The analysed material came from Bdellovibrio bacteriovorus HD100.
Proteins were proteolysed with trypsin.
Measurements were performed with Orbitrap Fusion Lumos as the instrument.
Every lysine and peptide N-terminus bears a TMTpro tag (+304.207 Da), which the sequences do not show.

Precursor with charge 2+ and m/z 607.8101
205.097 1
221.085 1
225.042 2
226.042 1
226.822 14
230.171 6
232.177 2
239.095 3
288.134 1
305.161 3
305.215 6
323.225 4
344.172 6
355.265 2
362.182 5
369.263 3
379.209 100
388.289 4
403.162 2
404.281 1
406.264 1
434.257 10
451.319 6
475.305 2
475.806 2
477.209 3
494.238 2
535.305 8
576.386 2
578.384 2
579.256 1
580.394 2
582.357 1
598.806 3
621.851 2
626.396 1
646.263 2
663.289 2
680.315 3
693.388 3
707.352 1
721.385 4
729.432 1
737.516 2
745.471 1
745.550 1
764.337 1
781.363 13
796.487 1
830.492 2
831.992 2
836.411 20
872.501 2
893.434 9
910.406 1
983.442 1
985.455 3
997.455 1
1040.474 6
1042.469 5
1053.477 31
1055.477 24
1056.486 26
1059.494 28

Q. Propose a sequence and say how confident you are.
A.
1. ETWDGFR: 0.99

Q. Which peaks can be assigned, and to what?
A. 205.097 = int(GF); 288.134 = int(TW); 305.161 = y2-NH3; 305.215 = tag ion; 362.182 = y3-NH3; 379.209 = y3; 403.162 = int(TWD); 406.264 = a1; 434.257 = b1; 477.209 = y4-NH3; 494.238 = y4; 535.305 = b2; 598.806 = prec-H2O++; 663.289 = y5-NH3; 680.315 = y5; 693.388 = a3; 721.385 = b3; 764.337 = y6-NH3; 781.363 = y6; 836.411 = b4; 893.434 = b5

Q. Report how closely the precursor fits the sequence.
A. Theoretical m/z = 607.8099, thus error = +0.3 ppm.

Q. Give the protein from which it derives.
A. Xaa-Pro aminopeptidase (pepP, Q6MR92), residues 87 to 93.